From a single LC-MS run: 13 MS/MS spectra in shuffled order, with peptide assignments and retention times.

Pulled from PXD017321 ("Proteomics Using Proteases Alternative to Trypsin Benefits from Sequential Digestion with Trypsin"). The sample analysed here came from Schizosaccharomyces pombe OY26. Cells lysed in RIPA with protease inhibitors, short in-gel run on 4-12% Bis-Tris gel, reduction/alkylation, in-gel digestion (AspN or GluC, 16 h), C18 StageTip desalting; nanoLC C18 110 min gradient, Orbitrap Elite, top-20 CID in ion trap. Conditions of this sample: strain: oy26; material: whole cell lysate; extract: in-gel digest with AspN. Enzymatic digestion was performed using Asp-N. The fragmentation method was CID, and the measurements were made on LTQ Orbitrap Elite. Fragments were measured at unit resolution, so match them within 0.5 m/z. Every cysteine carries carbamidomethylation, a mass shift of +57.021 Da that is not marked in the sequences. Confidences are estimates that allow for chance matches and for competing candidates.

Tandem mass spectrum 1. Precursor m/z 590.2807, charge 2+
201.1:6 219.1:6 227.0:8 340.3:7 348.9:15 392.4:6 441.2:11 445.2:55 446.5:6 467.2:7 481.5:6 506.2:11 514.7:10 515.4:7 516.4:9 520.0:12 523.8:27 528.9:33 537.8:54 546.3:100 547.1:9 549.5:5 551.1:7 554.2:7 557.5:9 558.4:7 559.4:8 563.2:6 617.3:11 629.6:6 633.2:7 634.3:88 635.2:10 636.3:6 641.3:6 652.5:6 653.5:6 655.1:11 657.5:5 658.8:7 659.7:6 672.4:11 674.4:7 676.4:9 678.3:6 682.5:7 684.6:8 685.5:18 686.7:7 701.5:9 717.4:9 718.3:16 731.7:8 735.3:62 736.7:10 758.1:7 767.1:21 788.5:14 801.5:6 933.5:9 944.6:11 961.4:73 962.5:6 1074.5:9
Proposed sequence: DLYNQTPEIS 99%
Fragment ions:
y5	546.3
b5	634.3
b8	961.4
b6	735.3
y4	445.2
b6-17	718.3
y7	788.5
b4	506.2
b5-17	617.3
b5 13C	635.2
b9	1074.5
b6-18	717.4
y5 13C	547.1
y8-18 or a8	933.5
y6	674.4
b8 13C	962.5
y2	219.1
Elution time: 82.8 minutes

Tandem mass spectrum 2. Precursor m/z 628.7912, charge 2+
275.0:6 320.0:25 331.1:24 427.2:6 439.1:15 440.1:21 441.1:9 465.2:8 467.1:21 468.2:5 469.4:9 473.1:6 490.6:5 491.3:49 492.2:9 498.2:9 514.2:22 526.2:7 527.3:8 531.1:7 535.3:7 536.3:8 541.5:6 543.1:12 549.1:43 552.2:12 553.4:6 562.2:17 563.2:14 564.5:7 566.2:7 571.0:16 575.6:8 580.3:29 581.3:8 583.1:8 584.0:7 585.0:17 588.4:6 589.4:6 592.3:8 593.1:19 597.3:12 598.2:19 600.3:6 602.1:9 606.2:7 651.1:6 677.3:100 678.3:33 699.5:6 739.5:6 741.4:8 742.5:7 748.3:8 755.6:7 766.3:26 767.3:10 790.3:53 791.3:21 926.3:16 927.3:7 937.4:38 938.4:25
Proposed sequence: DGFFLWCPSK 99%
Fragment ions:
y5	677.3
y6	790.3
y4	491.3
y7	937.4
y5 13C	678.3
b5	580.3
b6	766.3
y7 13C	938.4
b3	320.0
y3	331.1
y6 13C	791.3
b4	467.1
b5-18	562.2
b7	926.3
a4	439.1
a5	552.2
b6 13C	767.3
y7(2+)	469.4
y4 13C	492.2
b6-18	748.3
b5 13C	581.3
b7 13C	927.3
y4-18	473.1
b4 13C	468.2
Elution time: 104.9 minutes

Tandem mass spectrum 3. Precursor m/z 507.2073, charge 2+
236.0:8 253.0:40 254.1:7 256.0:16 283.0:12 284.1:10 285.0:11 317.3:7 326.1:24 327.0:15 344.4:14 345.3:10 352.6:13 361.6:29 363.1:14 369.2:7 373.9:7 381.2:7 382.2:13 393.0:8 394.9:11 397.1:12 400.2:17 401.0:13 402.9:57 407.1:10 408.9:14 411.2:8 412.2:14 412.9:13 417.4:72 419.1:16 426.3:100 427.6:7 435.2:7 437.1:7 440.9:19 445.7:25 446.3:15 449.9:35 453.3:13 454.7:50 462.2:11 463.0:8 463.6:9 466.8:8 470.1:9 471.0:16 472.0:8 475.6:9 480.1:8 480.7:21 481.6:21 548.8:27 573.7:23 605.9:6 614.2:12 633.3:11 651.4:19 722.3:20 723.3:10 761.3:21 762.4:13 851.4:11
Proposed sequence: DHFNHAEGS 99%
Fragment ions:
b7(2+)	426.3
b8(2+)	454.7
b2	253.0
y8(2+)	449.9
y7	761.3
b6	722.3
b3	400.2
y4	363.1
b3-18	382.2
y7 13C	762.4
y6	614.2
b5-18	633.3
b7	851.4
b6 13C	723.3
y7(2+)	381.2
Elution time: 29.0 minutes

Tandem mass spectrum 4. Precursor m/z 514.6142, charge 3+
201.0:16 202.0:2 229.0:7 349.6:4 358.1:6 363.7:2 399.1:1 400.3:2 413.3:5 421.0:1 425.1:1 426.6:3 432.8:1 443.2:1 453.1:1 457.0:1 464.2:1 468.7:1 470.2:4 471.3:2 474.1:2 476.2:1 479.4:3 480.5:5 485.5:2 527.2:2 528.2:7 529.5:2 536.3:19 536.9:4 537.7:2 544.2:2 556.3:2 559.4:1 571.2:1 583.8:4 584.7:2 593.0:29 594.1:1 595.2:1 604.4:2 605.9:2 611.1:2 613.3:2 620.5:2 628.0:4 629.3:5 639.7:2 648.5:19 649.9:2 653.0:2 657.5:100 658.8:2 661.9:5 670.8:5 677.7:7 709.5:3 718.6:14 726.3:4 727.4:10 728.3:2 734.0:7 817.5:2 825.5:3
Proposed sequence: DIEIARSQTPKNIG 99%
Fragment ions:
y12(2+)	657.5
y11(2+)	593.0
y12-18(2+)	648.5
y10(2+)	536.3
a2	201.0
b2	229.0
b13(2+)	734.0
y5	528.2
b3	358.1
y6	629.3
b11(2+)	620.5
b10(2+)	556.3
Elution time: 58.9 minutes

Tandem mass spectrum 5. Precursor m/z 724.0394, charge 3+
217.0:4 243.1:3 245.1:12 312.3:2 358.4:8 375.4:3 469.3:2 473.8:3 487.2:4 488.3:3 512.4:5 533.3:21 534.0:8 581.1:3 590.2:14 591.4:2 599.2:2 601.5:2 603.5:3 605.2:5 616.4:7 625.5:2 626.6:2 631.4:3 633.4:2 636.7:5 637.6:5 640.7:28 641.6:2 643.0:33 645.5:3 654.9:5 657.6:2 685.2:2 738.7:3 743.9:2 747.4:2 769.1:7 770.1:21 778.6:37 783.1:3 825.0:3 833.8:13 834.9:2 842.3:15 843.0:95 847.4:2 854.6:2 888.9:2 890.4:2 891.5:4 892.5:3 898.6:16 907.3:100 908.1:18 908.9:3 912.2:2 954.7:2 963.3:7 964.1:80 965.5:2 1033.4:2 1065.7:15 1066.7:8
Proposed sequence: DELEEQFTIPTELLHRVT 99%
Fragment ions:
y15(2+)	907.3
y16(3+)	643.0
y11(2+)	640.7
y9(2+)	533.3
y9	1065.7
y14(2+)	842.3
y10(2+)	590.2
y14-18(2+)	833.8
b2	245.1
y9 13C	1066.7
b5	616.4
y4	512.4
b4	487.2
b7	891.5
y3	375.4
y6	738.7
y5	625.5
b4-18	469.3
Elution time: 107.5 minutes

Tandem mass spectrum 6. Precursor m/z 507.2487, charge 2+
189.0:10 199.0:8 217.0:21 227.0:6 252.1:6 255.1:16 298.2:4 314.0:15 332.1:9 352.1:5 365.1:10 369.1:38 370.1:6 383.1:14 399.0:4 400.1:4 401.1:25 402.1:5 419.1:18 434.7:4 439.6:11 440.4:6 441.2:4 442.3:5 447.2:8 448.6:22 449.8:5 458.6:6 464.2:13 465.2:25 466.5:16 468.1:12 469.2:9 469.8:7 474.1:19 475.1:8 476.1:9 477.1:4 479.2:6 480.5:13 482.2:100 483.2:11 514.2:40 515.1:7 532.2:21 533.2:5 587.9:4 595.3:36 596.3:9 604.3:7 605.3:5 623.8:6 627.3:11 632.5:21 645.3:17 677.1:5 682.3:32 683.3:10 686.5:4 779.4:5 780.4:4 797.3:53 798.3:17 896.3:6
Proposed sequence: DTDSILNHV 99%
Fragment ions:
y4	482.2
y7	797.3
b5-18	514.2
y3	369.1
y5	595.3
y6	682.3
b4-18	401.1
y4-17	465.2
b5	532.2
b2	217.0
b4	419.1
b6	645.3
y7 13C	798.3
y2	255.1
b3-18	314.0
y4-18	464.2
y4 13C	483.2
b6-18	627.3
y6 13C	683.3
a2	189.0
y5 13C	596.3
b3	332.1
b2-18	199.0
b5-18 13C	515.1
y3 13C	370.1
b8	896.3
y7-18	779.4
y8(2+)	449.8
b5 13C	533.2
b4-18 13C	402.1
y3-17	352.1
y5(2+)	298.2
Elution time: 76.2 minutes

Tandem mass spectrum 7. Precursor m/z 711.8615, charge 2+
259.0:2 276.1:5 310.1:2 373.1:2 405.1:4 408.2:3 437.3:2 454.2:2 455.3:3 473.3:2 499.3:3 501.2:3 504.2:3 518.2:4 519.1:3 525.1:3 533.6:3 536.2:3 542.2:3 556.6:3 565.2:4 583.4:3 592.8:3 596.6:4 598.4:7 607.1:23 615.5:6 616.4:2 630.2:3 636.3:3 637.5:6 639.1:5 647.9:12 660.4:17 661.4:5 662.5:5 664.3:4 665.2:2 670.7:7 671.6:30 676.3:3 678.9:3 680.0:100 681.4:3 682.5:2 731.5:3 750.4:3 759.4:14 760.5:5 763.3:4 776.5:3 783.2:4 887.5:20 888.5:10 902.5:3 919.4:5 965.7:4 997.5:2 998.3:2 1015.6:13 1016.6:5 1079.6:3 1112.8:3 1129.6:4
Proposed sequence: (+42.01)-SFQVRVKQNM(+15.99)Q 99%
Fragment ions:
b7	887.5
b5	660.4
b6	759.4
b8	1015.6
b7 13C	888.5
b6 13C	760.5
y2-18	276.1
b5 13C	661.4
b8 13C	1016.6
y7	919.4
y4-18	518.2
y6	763.3
b3	405.1
y5	664.3
b4	504.2
y4	536.2
y3	408.2
y7-17	902.5
b8-18	997.5
b2-18	259.0
Elution time: 57.6 minutes

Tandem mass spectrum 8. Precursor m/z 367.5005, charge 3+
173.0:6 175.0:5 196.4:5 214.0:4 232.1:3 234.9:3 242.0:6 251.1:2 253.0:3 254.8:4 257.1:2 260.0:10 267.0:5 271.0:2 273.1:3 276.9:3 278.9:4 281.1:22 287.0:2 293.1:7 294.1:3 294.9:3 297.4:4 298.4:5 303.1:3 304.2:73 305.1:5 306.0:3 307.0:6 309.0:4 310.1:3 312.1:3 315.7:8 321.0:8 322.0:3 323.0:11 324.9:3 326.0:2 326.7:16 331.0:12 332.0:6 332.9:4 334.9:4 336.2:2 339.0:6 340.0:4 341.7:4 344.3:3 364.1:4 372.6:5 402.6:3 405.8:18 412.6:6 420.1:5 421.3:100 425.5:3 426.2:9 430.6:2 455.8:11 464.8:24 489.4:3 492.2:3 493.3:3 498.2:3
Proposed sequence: DGSPNGFNHR 99%
Fragment ions:
y7(2+)	421.3
y8-18(3+)	304.2
y8(2+)	464.8
y7(3+)	281.1
b3	260.0
y3	426.2
y1	175.0
Elution time: 33.1 minutes

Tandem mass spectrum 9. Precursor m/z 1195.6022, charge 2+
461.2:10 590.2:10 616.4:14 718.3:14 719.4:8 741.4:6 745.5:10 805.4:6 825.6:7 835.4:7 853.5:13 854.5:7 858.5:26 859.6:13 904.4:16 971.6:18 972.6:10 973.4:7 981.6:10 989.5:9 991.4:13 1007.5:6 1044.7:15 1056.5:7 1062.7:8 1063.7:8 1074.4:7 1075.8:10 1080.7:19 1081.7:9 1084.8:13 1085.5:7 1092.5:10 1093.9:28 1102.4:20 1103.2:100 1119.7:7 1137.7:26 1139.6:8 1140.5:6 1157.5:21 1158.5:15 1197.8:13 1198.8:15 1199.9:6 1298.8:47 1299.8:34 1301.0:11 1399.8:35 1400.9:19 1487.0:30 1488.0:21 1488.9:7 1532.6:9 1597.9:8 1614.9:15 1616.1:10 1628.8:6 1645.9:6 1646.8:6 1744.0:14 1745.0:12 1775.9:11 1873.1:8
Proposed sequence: DAPSFEEQSTTPEILETGIKVV 99%
Fragment ions:
y12	1298.8
y13	1399.8
y12 13C	1299.8
y14	1487.0
y8	858.5
y14 13C	1488.0
y13 13C	1400.9
y9	971.6
b8	904.4
y15	1614.9
y16	1744.0
y6	616.4
y11	1197.8
y8 13C	859.6
b9	991.4
y16 13C	1745.0
b10	1092.5
y7	745.5
y15 13C	1616.1
y9 13C	972.6
b14	1532.6
y17	1873.1
y15-17	1597.9
b10-18	1074.4
b15-17	1628.8
b15 13C	1646.8
b15	1645.9
Elution time: 108.5 minutes

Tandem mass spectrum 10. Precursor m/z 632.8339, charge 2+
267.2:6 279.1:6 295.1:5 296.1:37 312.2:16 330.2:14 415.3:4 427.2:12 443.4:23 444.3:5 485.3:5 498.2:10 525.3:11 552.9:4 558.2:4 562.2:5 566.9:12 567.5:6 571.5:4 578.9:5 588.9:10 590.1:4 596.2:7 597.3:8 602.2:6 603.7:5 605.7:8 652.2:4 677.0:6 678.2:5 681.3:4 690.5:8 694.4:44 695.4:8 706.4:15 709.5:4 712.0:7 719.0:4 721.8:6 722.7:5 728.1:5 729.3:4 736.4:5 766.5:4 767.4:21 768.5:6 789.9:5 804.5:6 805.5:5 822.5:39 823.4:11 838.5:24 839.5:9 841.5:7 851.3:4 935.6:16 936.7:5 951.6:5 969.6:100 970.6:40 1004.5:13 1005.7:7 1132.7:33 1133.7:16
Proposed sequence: DTLLKPVAMYN 99%
Fragment ions:
b9	969.6
y6	694.4
b9 13C	970.6
y7	822.5
y2	296.1
b10	1132.7
b8	838.5
b4	443.4
b7	767.4
b10 13C	1133.7
y8	935.6
b3-18	312.2
b3	330.2
y3	427.2
y7 13C	823.4
y4	498.2
b8 13C	839.5
y6 13C	695.4
y5	597.3
y7-18	804.5
y2-17	279.1
b7 13C	768.5
y8 13C	936.7
b4 13C	444.3
b9-18	951.6
a4	415.3
b5	571.5
Elution time: 84.7 minutes

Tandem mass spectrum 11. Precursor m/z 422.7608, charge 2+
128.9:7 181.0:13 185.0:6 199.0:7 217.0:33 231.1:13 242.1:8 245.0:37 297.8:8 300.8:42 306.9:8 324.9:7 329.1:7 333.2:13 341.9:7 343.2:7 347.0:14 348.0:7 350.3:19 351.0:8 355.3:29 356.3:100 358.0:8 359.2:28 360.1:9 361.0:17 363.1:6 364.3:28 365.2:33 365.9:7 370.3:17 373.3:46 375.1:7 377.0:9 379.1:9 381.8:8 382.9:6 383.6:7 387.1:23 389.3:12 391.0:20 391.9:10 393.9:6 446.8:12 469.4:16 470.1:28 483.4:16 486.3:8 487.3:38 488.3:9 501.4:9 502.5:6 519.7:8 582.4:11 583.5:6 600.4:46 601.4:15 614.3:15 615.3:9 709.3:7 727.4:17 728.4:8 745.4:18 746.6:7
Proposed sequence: DELKKLV 99%
Fragment ions:
y5	600.4
y5(2+)	300.8
y4	487.3
b2	245.0
y6(2+)	365.2
a2	217.0
y3	359.2
b6(2+)	364.3
b6	727.4
y5 13C	601.4
b5	614.3
y2	231.1
y3 13C	360.1
y4 13C	488.3
b4	486.3
b6 13C	728.4
b3	358.0
b6-18	709.3
Elution time: 53.2 minutes

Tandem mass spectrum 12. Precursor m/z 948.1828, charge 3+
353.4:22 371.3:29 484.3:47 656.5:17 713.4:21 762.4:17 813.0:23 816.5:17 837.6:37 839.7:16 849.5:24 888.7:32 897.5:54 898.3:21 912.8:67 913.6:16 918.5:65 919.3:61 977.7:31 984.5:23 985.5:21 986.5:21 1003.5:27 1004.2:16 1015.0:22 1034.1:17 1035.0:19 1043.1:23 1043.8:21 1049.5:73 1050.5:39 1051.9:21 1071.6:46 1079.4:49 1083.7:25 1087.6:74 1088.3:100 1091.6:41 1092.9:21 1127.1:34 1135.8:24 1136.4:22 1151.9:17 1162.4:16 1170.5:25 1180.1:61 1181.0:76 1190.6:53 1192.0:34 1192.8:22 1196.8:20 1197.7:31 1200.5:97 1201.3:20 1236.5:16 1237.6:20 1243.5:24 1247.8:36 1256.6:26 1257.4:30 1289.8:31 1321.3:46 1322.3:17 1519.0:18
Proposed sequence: (+42.01)-SLQIGKPAPDFKGTAVVNGAFEEIKLA 99%
Fragment ions:
b23(2+)	1200.5
y21(2+)	1087.6
b10	1049.5
y23(2+)	1180.1
y17(2+)	897.5
y11	1190.6
b4	484.3
b21(2+)	1071.6
y10	1091.6
b10 13C	1050.5
b8	837.6
b24-18(2+)	1247.8
y9	977.7
y12	1289.8
b3	371.3
y19(2+)	1003.5
b24(2+)	1256.6
y7	849.5
b22(2+)	1135.8
b11	1196.8
y15	1519.0
y22(2+)	1151.9
y24(2+)	1236.5
Elution time: 104.0 minutes

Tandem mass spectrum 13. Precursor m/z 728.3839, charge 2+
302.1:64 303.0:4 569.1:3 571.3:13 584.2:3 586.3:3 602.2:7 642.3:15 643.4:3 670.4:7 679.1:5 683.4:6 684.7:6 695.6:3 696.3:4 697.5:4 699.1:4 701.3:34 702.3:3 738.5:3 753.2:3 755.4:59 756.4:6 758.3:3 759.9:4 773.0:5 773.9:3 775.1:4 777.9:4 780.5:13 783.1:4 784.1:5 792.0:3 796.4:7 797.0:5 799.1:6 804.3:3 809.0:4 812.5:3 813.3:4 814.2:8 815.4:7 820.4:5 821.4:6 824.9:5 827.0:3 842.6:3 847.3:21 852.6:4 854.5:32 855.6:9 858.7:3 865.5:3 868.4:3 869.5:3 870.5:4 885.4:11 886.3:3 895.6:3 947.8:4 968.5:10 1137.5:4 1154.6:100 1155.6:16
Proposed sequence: DRVTVAIVNGEPW 99%
Fragment ions:
b11	1154.6
y2	302.1
b7	755.4
y6	701.3
b8	854.5
b11 13C	1155.6
b6	642.3
b5	571.3
y8	885.4
b9	968.5
b8 13C	855.6
y7	814.2
y5	602.2
y7-18	796.4
b7 13C	756.4
b11-17	1137.5
y5-18	584.2
y6 13C	702.3
y8 13C	886.3
b6 13C	643.4
y8-17	868.4
Elution time: 93.4 minutes